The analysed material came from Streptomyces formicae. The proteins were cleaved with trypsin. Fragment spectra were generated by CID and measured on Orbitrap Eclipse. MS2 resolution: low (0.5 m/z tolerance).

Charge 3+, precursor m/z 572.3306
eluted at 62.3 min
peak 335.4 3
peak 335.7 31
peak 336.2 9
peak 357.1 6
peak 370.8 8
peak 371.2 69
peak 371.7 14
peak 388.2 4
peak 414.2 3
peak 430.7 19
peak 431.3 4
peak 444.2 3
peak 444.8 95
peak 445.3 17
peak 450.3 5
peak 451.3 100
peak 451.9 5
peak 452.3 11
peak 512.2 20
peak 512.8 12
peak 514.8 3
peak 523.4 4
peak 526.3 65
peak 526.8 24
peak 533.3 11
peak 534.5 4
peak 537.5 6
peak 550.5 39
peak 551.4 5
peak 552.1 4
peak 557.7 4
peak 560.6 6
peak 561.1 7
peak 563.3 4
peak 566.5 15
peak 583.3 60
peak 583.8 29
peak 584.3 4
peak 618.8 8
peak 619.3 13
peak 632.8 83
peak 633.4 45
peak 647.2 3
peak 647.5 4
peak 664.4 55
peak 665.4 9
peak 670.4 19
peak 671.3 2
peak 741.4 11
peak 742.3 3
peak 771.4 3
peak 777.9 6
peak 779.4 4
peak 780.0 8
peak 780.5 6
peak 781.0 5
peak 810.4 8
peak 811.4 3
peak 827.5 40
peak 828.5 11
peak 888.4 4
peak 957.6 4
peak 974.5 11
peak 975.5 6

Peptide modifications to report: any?
Yes. Modification entry: a TMTpro tag on the N-terminus and a TMTpro tag on K9.

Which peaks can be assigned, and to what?
b(3)++ = 335.7 | b(4)++ = 371.2 | y(4)++ = 414.2 | b(5)++ = 444.8 | y(1) = 451.3 | y(6)++ = 523.4 | b(6)++ = 526.3 | b(2) = 533.3 | b(2) iso1 = 534.5 | y(2) = 550.5 | y(2) iso1 = 551.4 | precursor-H2O+++ = 566.5 | b(7)++ = 583.3 | b(8)++ = 632.8 | y(3) = 664.4 | y(3) iso1 = 665.4 | b(3) = 670.4 | b(3) iso1 = 671.3 | b(4) = 741.4 | b(4) iso1 = 742.3 | y(4)-NH3 = 810.4 | y(4)-NH3 iso1 = 811.4 | y(4) = 827.5 | y(4) iso1 = 828.5 | b(5) = 888.4 | y(5)-NH3 = 957.6 | y(5) = 974.5 | y(5) iso1 = 975.5

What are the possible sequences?
1. (tmtpro)-VEHAFYNVK(tmtpro)	99%

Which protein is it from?
thioredoxin-dependent peroxiredoxin (KY5_3035, A0A291Q9A3), residues 133 to 141.